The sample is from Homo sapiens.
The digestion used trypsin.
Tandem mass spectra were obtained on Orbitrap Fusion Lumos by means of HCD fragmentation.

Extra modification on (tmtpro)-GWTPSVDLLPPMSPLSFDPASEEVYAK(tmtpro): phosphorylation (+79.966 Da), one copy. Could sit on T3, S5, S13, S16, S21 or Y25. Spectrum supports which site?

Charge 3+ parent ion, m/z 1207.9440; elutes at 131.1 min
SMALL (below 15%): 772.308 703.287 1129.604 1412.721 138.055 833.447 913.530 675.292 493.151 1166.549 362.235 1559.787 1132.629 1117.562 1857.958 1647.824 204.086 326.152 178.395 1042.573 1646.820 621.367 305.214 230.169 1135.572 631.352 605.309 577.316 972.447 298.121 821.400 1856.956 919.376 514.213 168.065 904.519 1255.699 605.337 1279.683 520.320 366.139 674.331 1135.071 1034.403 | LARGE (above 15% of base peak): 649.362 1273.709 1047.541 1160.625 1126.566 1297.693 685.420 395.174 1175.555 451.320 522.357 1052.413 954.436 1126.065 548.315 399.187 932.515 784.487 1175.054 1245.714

Looking at y12 at 1646.820 and y14 at 1856.956, the match is with S13, not with S16. It is S13, and not S5, that fits b7 at 1047.541, b8 at 1160.625 and b9 at 1273.709. Checked against y7 at 1129.604, y9 at 1297.693 and y10 at 1412.721: S13 fits, no fit for S21. Assigned site S13: (tmtpro)-GWTPSVDLLPPMS(ph)PLSFDPASEEVYAK(tmtpro).

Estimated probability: 0.98
Ion assignments:
- b3, 649.362
- b9, 1273.709
- b7, 1047.541
- b8, 1160.625
- y18-H3PO4++ isotope, 1126.566
- y9, 1297.693
- y3, 685.420
- y18++ isotope, 1175.555
- y1, 451.320
- y2, 522.357
- y18-H3PO4++, 1126.065
- b2, 548.315
- internal-PSVD, 399.187
- b6, 932.515
- y4, 784.487
- y18++, 1175.054
- a9, 1245.714
- internal-PPMS(ph)PL, 703.287
- y7, 1129.604
- y10, 1412.721
- b5, 833.447
- y5, 913.530
- internal-PPMS(ph), 493.151
- y18-NH3++, 1166.549
- b1, 362.235
- y11, 1559.787
- a8, 1132.629
- y14 isotope, 1857.958
- y12 isotope, 1647.824
- internal-PPM, 326.152
- y6, 1042.573
- y12, 1646.820
- a3, 621.367
- cleaved tag, 305.214
- b3-H2O, 631.352
- y14, 1856.956
- internal-PASEE, 514.213
- a6, 904.519
- b9-H2O, 1255.699
- y9-H2O, 1279.683
- a2, 520.320